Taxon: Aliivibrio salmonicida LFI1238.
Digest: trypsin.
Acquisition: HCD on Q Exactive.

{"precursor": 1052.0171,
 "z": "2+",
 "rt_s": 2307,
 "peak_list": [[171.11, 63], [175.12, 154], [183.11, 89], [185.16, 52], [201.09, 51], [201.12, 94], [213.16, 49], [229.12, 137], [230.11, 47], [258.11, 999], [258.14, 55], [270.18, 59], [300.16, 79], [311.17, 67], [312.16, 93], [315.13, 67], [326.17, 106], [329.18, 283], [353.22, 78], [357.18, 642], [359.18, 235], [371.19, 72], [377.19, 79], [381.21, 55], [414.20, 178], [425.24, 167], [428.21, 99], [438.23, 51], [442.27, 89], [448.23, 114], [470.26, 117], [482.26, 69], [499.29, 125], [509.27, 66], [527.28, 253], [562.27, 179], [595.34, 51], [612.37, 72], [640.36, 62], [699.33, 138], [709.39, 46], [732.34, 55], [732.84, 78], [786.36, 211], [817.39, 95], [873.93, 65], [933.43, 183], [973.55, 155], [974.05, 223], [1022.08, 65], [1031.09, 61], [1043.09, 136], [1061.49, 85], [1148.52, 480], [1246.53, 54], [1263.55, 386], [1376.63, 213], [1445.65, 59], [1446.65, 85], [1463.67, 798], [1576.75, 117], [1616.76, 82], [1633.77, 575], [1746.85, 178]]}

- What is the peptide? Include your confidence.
  GAEVIGISIDSQFSHNAW[+15.9949]R
Estimated confidence: very likely, 90%
Runners-up: none found

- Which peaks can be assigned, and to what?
  258.11 b3, 1463.67 y12, 357.18 b4, 1633.77 y14, 1148.52 y9, 1263.55 y10, 329.18 a4, 527.28 b6, 359.18 y2-H2O, 1376.63 y11, 786.36 y6, 933.43 y7, 562.27 y4, 1746.85 y15, 175.12 y1, 699.33 y5, 229.12 int(EV), 499.29 a6, 1576.75 y13, 470.26 b5, 448.23 y3, 817.39 y14++, 201.12 int(IS), 442.27 a5, 183.11 int(IS-H2O), 1061.49 y8, 1446.65 y12-NH3, 1616.76 y14-NH3, 377.19 y2, 300.16 int(AEV), 732.84 y12++ M+1, 612.37 a7, 509.27 b6-H2O, 873.93 y15++, 171.11 int(IG), 640.36 b7, 1445.65 y12-H2O, 270.18 int(VIG), 732.34 y12++, 258.14 int(GIS), 1246.53 y10-NH3, 185.16 int(VI-CO), 201.09 int(AE), 213.16 int(VI), 230.11 a3, 709.39 b8-H2O